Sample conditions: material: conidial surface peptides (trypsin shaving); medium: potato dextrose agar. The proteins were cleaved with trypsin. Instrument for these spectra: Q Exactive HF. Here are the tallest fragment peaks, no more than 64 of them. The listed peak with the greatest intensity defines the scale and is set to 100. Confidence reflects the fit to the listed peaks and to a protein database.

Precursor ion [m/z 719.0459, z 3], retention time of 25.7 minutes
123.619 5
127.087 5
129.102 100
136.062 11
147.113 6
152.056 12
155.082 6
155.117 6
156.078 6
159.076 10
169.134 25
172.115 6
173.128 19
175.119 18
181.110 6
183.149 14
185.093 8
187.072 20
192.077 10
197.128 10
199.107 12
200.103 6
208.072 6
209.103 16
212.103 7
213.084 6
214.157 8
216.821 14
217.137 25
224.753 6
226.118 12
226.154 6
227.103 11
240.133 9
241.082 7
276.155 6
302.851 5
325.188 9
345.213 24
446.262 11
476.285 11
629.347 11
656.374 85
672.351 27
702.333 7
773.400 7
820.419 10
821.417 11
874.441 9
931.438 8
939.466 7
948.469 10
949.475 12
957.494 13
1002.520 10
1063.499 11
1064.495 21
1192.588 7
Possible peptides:
#1 AKEKAQETAPVQTTPETPTK: high, 90%
Molecular formula: C92H155N25O34
Calculated monoisotopic mass: 2154.1168 Da
Matched intensity: 38%
Precursor neutral mass: 2154.116 Da
Order taken from the database: A1-Q6, E7-A9, P10-V11, P15-E16, P18-T19
Peak annotations: 147.113 = y1 +K; 345.213 = y3 +PT; 446.262 = y4 +T; 672.351 = y6 +PE; 773.400 = y7 +T; 874.441 = y8 +T; 1002.520 = y9 +Q; 656.374 = b6; 957.494 = b9 +ETA; 129.102 = y1-H2O; 325.188 = PVQ internal